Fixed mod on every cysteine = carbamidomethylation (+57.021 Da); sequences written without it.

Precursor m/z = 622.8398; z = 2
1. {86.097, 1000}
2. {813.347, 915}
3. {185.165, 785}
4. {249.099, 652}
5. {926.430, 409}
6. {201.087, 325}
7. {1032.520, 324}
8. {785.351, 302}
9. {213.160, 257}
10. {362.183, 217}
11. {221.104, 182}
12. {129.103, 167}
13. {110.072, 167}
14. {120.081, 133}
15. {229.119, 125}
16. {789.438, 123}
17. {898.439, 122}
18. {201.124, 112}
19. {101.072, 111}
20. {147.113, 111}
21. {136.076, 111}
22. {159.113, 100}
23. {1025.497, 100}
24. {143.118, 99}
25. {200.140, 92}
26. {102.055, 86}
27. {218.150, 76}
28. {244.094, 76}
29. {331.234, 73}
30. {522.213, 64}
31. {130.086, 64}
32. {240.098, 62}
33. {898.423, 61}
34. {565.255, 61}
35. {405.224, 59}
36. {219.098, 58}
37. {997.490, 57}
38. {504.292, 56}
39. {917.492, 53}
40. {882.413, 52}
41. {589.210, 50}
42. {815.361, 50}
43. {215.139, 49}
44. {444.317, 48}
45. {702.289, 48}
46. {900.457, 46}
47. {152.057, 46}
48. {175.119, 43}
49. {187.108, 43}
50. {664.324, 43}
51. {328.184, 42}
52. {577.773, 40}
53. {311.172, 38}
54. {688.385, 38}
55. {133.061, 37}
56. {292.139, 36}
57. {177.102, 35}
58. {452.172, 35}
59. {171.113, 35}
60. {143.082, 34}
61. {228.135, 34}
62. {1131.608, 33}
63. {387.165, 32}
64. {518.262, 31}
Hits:
1. LVDQTEDILAK: 0.99
Mass error: -0.8 ppm; Cleavages seen: 8 of 10; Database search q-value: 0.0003; Protein match: Hydroxyacyl-coenzyme A dehydrogenase, mitochondrial (Hadh, Q61425); Residues: 55-65; Protein's organism: Mus musculus; Precursor neutral mass: 1243.665 Da; Order not fixed by the main ion series: L1-V2, E6-D7
Annotated peaks:
1. {86.097, 1000} [immonium L/I]
2. {813.347, 915} [?]
3. {185.165, 785} [a(2)]
4. {249.099, 652} [?]
5. {926.430, 409} [?]
6. {201.087, 325} [?]
7. {1032.520, 324} [y(9)]
8. {785.351, 302} [?]
9. {213.160, 257} [b(2)]
10. {362.183, 217} [?]
11. {221.104, 182} [?]
12. {129.103, 167} [y(1)-H2O]
13. {110.072, 167} [?]
14. {120.081, 133} [?]
15. {229.119, 125} [?]
16. {789.438, 123} [y(7)]
17. {898.439, 122} [?]
18. {201.124, 112} [y(2)-NH3]
19. {101.072, 111} [immonium Q]
20. {147.113, 111} [y(1)]
21. {136.076, 111} [?]
22. {159.113, 100} [?]
23. {1025.497, 100} [?]
24. {143.118, 99} [?]
25. {200.140, 92} [y(2)-H2O]
26. {102.055, 86} [immonium E]
27. {218.150, 76} [y(2)]
28. {244.094, 76} [?]
29. {331.234, 73} [y(3)]
30. {522.213, 64} [?]
31. {130.086, 64} [y(1)-NH3]
32. {240.098, 62} [?]
33. {898.423, 61} [?]
34. {565.255, 61} [?]
35. {405.224, 59} [?]
36. {219.098, 58} [?]
37. {997.490, 57} [?]
38. {504.292, 56} [?]
39. {917.492, 53} [y(8)]
40. {882.413, 52} [?]
41. {589.210, 50} [?]
42. {815.361, 50} [?]
43. {215.139, 49} [?]
44. {444.317, 48} [y(4)]
45. {702.289, 48} [?]
46. {900.457, 46} [y(8)-NH3]
47. {152.057, 46} [?]
48. {175.119, 43} [?]
49. {187.108, 43} [?]
50. {664.324, 43} [?]
51. {328.184, 42} [b(3)]
52. {577.773, 40} [?]
53. {311.172, 38} [?]
54. {688.385, 38} [y(6)]
55. {133.061, 37} [?]
56. {292.139, 36} [?]
57. {177.102, 35} [?]
58. {452.172, 35} [?]
59. {171.113, 35} [?]
60. {143.082, 34} [?]
61. {228.135, 34} [?]
62. {1131.608, 33} [?]
63. {387.165, 32} [?]
64. {518.262, 31} [?]

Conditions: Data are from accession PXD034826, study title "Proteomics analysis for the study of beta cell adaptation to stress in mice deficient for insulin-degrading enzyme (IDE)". Origin (species): Mus musculus. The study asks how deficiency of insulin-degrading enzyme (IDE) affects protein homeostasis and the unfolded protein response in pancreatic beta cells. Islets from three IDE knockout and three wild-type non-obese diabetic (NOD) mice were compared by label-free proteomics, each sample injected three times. The sample: strain: NOD; material: pancreatic islets. The protein sample was treated with trypsin for digestion. Measurements were performed with timsTOF as the instrument. Peaks come from MaxQuant's processed lists, in which most multiply charged fragments are given as 1+.